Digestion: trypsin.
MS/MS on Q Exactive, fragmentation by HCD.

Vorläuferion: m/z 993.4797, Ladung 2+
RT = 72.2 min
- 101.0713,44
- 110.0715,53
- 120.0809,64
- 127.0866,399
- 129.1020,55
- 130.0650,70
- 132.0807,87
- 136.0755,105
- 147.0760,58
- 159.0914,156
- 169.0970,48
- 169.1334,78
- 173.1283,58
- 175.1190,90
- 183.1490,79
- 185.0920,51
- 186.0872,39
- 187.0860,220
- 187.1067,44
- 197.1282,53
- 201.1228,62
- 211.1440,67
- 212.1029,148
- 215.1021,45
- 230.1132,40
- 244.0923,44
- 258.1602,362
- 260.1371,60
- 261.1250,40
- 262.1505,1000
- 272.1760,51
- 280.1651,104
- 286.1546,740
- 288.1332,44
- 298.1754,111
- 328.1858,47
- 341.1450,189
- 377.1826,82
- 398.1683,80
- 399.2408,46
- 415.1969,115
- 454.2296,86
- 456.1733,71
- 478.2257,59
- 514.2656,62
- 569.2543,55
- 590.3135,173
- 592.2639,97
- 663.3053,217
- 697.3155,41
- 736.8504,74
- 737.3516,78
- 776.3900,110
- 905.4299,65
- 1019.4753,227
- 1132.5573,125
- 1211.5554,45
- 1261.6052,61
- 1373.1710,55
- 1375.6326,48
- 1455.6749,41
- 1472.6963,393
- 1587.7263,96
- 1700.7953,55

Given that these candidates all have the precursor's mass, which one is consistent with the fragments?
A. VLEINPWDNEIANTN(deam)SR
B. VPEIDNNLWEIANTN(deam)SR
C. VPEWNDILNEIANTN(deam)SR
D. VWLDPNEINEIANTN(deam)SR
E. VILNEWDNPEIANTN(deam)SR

The answer is D. How many b and y ions does each candidate match? 9 for A, 9 for B, 11 for C, 18 for D and 8 for E.

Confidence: 99%
Fragment matches:
- y2, 262.1505
- b2, 286.1546
- y13, 1472.6963
- a2, 258.1602
- y9, 1019.4753
- y6, 663.3053
- int(PNE), 341.1450
- imm(W), 159.0914
- int(PN), 212.1029
- y10, 1132.5573
- int(WLD), 415.1969
- y7, 776.3900
- y5, 592.2639
- y14, 1587.7263
- y1, 175.1190
- int(PNEI), 454.2296
- y13^2+ isotope, 737.3516
- y13^2+, 736.8504
- int(DPNE), 456.1733
- y8, 905.4299
- b4, 514.2656
- y11, 1261.6052
- y4, 478.2257
- y15, 1700.7953
- y12, 1375.6326
- b3, 399.2408
- int(NE), 244.0923
- y13-NH3, 1455.6749
- int(PNEINE), 697.3155
- int(AN), 186.0872